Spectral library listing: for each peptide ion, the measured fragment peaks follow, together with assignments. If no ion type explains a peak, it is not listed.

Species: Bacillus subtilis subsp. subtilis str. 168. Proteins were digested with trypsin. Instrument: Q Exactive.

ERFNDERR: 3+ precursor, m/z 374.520
102.056 6 a1
112.087 12 immonium R-NH3
120.081 14 immonium F
157.109 2 y1-H2O
158.093 7 y1-NH3
166.114 8 y2++
175.119 67 y1
221.630 4 y3-H2O++
222.124 6 y3-NH3++
230.635 40 y3++
269.124 17 b2-NH3
286.152 10 b2
314.194 2 y2-NH3
410.192 2 y6-NH3++
418.709 3 y6++
443.237 4 y3-NH3
488.247 100 y7-NH3++
533.244 2 int RFND
547.269 3 b4
662.290 27 b5
Match confidence: 99%